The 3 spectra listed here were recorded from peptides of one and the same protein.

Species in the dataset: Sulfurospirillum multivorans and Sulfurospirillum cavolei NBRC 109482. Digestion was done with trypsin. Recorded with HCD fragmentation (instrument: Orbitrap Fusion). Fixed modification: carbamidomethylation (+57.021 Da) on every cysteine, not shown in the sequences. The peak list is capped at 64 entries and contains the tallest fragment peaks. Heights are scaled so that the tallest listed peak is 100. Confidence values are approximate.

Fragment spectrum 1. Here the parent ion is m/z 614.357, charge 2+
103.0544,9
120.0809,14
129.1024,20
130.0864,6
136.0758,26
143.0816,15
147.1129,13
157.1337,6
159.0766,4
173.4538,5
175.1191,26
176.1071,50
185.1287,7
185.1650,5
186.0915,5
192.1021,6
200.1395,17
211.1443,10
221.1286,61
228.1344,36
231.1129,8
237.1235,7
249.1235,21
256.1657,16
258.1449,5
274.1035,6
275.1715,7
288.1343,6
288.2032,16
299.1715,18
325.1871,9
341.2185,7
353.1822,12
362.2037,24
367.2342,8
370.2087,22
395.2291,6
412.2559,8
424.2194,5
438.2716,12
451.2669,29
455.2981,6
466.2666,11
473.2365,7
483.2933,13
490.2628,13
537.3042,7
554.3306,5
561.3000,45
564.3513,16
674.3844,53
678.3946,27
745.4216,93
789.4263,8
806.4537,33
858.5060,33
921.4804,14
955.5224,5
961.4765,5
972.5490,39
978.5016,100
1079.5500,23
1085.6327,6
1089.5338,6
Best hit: AALNLALAQSQK
Estimated probability: 99%
Peak assignments: 147.1129 y1 +K; 275.1715 y2 +Q; 362.2037 y3 +S; 490.2628 y4 +Q; 561.3000 y5 +A; 674.3844 y6 +L; 745.4216 y7 +A; 858.5060 y8 +L; 972.5490 y9 +N; 1085.6327 y10 +L; 143.0816 b2 +AA; 256.1657 b3 +L; 370.2087 b4 +N; 483.2933 b5 +L; 554.3306 b6 +A; 129.1024 y1-H2O; 130.0864 y1-NH3; 258.1449 y2-NH3; 473.2365 y4-NH3; 955.5224 y9-NH3; 353.1822 b4-NH3; 466.2666 b5-NH3; 537.3042 b6-NH3; 455.2981 a5; 299.1715 int. ALN; 341.2185 int. LNL; 412.2559 int. ALNL

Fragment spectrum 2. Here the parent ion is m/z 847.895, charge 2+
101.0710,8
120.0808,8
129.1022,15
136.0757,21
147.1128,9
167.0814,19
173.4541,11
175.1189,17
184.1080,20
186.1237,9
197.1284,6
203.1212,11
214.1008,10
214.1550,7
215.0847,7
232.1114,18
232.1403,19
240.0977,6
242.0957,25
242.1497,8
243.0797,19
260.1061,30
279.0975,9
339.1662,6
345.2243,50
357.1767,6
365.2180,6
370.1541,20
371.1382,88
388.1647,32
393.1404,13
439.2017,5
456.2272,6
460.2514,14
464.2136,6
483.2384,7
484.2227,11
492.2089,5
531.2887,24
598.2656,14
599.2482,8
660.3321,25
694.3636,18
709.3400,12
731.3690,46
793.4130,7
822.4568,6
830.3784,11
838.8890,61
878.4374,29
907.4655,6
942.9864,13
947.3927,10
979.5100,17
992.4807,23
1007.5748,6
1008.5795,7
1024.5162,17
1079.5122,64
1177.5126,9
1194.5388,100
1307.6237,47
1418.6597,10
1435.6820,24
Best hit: QMQIDSNFAEADIGR
Estimated probability: 99%
Peak assignments: 175.1189 y1 +R; 232.1403 y2 +G; 345.2243 y3 +I; 460.2514 y4 +D; 531.2887 y5 +A; 660.3321 y6 +E; 731.3690 y7 +A; 878.4374 y8 +F; 992.4807 y9 +N; 1079.5122 y10 +S; 1194.5388 y11 +D; 1307.6237 y12 +I; 1435.6820 y13 +Q; 260.1061 b2 +QM; 388.1647 b3 +Q; 1177.5126 y11-NH3; 1418.6597 y13-NH3; 709.3400 y13-H2O 2+; 242.0957 b2-H2O; 243.0797 b2-NH3; 370.1541 b3-H2O; 371.1382 b3-NH3; 483.2384 b4-H2O; 484.2227 b4-NH3; 598.2656 b5-H2O; 599.2482 b5-NH3; 947.3927 b8-NH3; 101.0710 a1; 232.1114 a2; 838.8890 p-H2O 2+; 214.1550 int. QI-CO; 242.1497 int. QI; 357.1767 int. QID; 120.0808 imm. F
Looks chimeric with: YDNVYAEVSFDIDGKKPGHVER/3 at m/z 846.75, with 279.0975 b2; 393.1404 b3; 492.2089 b4; 694.3636 y6; 822.4568 y7; 1007.5748 y9

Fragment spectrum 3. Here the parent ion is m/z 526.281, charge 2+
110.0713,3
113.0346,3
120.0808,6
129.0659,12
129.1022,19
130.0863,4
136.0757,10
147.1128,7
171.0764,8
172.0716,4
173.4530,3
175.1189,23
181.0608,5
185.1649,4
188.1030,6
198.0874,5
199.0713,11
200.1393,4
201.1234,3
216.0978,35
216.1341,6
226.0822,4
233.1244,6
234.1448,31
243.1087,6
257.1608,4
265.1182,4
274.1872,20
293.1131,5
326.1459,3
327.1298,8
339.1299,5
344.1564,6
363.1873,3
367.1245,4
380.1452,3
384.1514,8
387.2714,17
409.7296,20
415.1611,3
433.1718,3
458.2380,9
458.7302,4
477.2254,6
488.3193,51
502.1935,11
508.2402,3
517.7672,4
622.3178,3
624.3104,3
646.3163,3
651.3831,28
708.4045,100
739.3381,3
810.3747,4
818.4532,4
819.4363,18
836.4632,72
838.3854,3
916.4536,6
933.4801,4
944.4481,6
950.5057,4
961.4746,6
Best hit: TNQGYTIVR
Estimated probability: 99%
Peak assignments: 175.1189 y1 +R; 274.1872 y2 +V; 387.2714 y3 +I; 488.3193 y4 +T; 651.3831 y5 +Y; 708.4045 y6 +G; 836.4632 y7 +Q; 950.5057 y8 +N; 216.0978 b2 +TN; 344.1564 b3 +Q; 257.1608 y2-NH3; 818.4532 y7-H2O; 819.4363 y7-NH3; 409.7296 y7-H2O 2+; 933.4801 y8-NH3; 198.0874 b2-H2O; 199.0713 b2-NH3; 326.1459 b3-H2O; 327.1298 b3-NH3; 384.1514 b4-NH3; 188.1030 a2; 517.7672 p-NH3 2+; 243.1087 int. NQ; 265.1182 int. YT; 136.0757 imm. Y

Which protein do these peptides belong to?
Macrolide export ABC transporter, membrane fusion protein (SMUL_2422, A0AA86DYV4, Sulfurospirillum multivorans).

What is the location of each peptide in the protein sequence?
AALNLALAQSQK (156-167), TNQGYTIVR (170-178), QMQIDSNFAEADIGR (214-228).

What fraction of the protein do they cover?
9%, that is 36 of 396 residues.